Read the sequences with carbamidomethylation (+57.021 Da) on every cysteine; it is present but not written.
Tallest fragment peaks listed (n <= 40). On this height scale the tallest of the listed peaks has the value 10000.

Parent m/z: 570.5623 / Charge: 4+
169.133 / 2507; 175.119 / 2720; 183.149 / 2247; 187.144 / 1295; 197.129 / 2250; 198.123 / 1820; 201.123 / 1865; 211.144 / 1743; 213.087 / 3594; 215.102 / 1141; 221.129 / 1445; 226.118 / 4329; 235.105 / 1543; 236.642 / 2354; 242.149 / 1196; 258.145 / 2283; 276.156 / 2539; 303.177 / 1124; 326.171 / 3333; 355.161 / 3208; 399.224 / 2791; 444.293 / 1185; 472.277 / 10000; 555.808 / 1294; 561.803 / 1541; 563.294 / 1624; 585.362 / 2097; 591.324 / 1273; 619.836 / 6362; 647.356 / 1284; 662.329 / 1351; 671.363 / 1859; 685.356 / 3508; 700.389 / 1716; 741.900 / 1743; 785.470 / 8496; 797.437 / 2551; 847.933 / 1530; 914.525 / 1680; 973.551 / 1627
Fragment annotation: 276.156 -> y2; 472.277 -> y4; 236.642 -> y4 2+; 585.362 -> y5; 700.389 -> y6; 797.437 -> y7; 399.224 -> y7 2+; 647.356 -> y18 3+; 211.144 -> b2; 662.329 -> b6; 973.551 -> b9; 555.808 -> b10 2+; 591.324 -> b11 2+; 619.836 -> b12 2+; 685.356 -> b13 2+; 741.900 -> b14 2+; 847.933 -> b16 2+; 258.145 -> y2-H2O; 183.149 -> a2; 169.133 -> internal PV-CO; 197.129 -> internal PV; 213.087 -> internal PD; 326.171 -> internal LPD
Shortlist: {"LPEHNAIVVHAGMLPDIPVEK": "99%"}
Modifications: none
Mass error: +2.5 ppm
Matched intensity: 62%
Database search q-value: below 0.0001
From protein: Ser/Thr protein phosphatase family protein (MXAN_1509, Q1DC62)
Residues the ladder does not order: L1-P2, H4-A6, I7-V9, P18-V19, E20-K21

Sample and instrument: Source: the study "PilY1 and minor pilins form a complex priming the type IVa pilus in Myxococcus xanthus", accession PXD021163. The sample derives from Myxococcus xanthus DK 1622. The sample: strain: DK1622 derivative. Protease: trypsin. Recorded on Q Exactive.